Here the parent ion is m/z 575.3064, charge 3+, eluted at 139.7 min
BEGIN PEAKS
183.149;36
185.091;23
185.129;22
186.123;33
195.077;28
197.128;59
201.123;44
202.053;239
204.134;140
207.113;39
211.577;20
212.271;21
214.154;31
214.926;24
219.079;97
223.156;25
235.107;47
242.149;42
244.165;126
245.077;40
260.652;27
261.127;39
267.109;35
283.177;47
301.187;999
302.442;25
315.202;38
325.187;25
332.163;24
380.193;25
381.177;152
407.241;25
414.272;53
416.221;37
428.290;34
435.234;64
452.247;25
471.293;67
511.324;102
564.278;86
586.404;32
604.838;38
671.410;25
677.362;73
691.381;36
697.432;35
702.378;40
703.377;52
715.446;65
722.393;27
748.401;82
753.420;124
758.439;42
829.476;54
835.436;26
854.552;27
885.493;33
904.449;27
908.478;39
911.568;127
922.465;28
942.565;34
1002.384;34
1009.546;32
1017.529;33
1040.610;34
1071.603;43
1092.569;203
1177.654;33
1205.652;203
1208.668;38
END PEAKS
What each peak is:
204.134 → y2 +GK
301.187 → y3 +P
414.272 → y4 +I
471.293 → y5 +G
671.410 → y7 +SL
758.439 → y8 +S
829.476 → y9 +A
942.565 → y10 +L
1071.603 → y11 +E
1208.668 → y12 +H
604.838 → y12++
753.420 → y15++ +PSL
219.079 → b2 +AM(ox)
186.123 → y2-H2O
283.177 → y3-H2O
452.247 → b5-CH4SO
325.187 → internal GIPG
380.193 → internal LHE
435.234 → internal PSLH
564.278 → internal PSLHE
677.362 → internal PSLHEL
First choice: AM(ox)PSLHELASSLGIPGK, very strong
Modifications: oxidation on M2
Elemental formula: C75H126N20O24S
Theoretical neutral mass: 1722.8975 Da
Mass error: -0.0 ppm
Bonds covered: 11 of 16
Source protein: Predicted 3'-5' exonuclease PolB-like domain-containing protein (CT1692, Q8KBU0)
Location: 175-191
Observed mass: 1722.897 Da
Stretches of unproven order: A1-M2, P3-L5, S11-L12, G16-K17
Likely co-fragmented peptide: FSEKPIPIDEVEPVEAIVKR (4+, m/z 574.57): b2 235.107, y5 586.404, b6 702.378, y6 715.446, y8 911.568, y9 1040.610

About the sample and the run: The analysed material came from Chlorobaculum tepidum TLS. Conditions of this sample: material: whole cell lysate; time: 40 hours post incubation. The proteins had been digested by trypsin. Spectra were acquired by HCD fragmentation.